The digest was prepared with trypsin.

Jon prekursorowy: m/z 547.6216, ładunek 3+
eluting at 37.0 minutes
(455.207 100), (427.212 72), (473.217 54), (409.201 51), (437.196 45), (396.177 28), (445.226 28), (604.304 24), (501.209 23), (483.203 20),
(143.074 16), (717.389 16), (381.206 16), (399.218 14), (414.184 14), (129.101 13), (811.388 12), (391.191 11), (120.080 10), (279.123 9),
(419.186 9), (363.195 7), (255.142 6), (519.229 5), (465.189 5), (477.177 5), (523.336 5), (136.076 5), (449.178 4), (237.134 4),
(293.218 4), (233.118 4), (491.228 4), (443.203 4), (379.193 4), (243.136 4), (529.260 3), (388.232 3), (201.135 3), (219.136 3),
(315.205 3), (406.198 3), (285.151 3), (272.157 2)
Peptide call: VHQGFQNLLSEVNR (prob. 80%); other (prob. 20%)
Peak labels:
388.232,y3+
604.304,y5+
717.389,y6+
237.134,b2+
285.151,b5++
811.388,b7+
406.198,b7++
120.080,imm F